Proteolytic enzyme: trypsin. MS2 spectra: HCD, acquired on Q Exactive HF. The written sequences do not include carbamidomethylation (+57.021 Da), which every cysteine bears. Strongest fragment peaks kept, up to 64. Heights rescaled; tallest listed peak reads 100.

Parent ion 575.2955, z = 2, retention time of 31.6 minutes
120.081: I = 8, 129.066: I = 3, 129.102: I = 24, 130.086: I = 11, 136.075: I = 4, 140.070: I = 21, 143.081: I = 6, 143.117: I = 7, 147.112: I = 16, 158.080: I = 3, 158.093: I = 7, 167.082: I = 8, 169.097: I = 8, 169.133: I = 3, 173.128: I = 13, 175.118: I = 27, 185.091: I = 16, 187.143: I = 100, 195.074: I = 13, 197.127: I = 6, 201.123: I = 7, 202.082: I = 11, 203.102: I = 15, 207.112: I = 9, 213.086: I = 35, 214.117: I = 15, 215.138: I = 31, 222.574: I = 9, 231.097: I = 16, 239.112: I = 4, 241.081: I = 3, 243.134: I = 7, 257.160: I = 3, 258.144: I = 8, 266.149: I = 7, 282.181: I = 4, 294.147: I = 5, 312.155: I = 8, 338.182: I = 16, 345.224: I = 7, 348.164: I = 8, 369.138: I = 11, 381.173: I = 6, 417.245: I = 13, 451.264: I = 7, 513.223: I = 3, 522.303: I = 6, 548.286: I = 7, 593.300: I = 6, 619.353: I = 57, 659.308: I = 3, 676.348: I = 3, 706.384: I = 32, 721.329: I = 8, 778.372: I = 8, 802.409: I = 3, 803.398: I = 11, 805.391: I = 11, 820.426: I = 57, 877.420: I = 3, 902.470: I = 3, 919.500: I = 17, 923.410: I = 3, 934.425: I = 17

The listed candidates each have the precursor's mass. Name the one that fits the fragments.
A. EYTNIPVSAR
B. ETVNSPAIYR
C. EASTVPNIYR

Option B. Series b and y, matched ions: 1 for A, 9 for B and 3 for C.

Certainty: 0.99
Peaks accounted for: y(1) at 175.118 | y(2) at 338.182 | y(3) at 451.264 | y(4) at 522.303 | y(5) at 619.353 | y(6) at 706.384 | y(7) at 820.426 | y(8) at 919.500 | b(2) at 231.097 | y(1)-17 at 158.093 | y(7)-18 at 802.409 | y(7)-17 at 803.398 | y(8)-17 at 902.470 | b(2)-18 at 213.086 | b(3)-18 at 312.155 | b(5)-18 at 513.223 | a(2) at 203.102 | internal-PAI at 282.181 | immonium Y at 136.075